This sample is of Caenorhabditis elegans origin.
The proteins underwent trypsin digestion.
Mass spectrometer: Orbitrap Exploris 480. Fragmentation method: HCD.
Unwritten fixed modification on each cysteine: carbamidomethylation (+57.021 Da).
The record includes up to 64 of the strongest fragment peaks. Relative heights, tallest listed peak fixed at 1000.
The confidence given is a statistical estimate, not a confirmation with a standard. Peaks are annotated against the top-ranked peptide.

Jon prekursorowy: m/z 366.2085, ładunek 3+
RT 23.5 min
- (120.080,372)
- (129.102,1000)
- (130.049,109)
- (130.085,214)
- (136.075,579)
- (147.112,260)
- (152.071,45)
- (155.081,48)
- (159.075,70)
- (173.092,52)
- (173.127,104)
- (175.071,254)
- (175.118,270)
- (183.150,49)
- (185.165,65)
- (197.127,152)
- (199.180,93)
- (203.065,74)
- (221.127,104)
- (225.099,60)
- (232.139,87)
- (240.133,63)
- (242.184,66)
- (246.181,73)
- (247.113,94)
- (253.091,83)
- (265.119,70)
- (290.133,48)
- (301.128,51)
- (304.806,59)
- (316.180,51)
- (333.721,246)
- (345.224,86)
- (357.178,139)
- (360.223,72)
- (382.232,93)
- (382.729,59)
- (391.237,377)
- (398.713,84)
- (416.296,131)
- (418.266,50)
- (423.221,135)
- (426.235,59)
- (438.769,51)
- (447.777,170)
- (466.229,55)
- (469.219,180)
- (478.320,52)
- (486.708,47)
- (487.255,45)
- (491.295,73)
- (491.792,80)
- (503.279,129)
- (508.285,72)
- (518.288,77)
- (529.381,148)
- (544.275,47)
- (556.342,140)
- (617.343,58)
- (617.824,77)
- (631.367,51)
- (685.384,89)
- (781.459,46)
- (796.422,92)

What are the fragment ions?
175.118 is y1 +R | 416.296 is y3 +LK | 529.381 is y4 +I | 333.721 is y5++ +H | 781.459 is y6 +D | 391.237 is y6++ | 447.777 is y7++ +I | 491.295 is y8++ +S | 203.065 is b2 +DS | 382.232 is y6-H2O++ | 382.729 is y6-NH3++ | 438.769 is y7-H2O++ | 175.071 is a2 | 491.792 is y8++ isotope

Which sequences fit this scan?
- DSIDHILKR: 99%